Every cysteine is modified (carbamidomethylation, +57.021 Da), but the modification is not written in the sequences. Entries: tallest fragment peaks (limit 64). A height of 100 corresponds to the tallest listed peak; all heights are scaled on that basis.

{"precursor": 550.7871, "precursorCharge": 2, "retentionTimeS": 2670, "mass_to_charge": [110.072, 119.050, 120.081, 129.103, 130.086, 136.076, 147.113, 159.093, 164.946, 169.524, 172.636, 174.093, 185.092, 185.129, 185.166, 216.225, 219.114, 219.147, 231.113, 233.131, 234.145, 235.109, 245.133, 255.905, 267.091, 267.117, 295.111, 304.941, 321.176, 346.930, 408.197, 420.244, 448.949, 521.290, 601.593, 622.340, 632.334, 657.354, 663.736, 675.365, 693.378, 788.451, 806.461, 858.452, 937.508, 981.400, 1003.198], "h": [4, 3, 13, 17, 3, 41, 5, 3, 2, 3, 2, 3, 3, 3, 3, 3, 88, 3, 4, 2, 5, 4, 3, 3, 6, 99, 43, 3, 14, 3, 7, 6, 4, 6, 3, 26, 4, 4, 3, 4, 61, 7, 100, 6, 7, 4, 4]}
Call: YMLATTVSSK 99%
Mods: none; Calculated monoisotopic mass: 1099.5583 Da; Error: +1.2 ppm; Taxon: Homo sapiens; Precursor neutral mass: 1099.560 Da; Residues the ladder does not order: none
Interpreted peaks: 806.461 -> y8, 267.117 -> a2, 693.378 -> y7, 295.111 -> b2, 136.076 -> Y immonium, 622.340 -> y6, 129.103 -> y1-H2O, 321.176 -> y3, 788.451 -> y8-H2O, 408.197 -> b3, 937.508 -> y9, 521.290 -> y5, 420.244 -> y4, 147.113 -> y1, 234.145 -> y2, 675.365 -> y7-H2O, 130.086 -> y1-NH3, 245.133 -> int. ML, 185.129 -> int. LA

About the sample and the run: Organism of origin: Homo sapiens. Fragmentation type: HCD.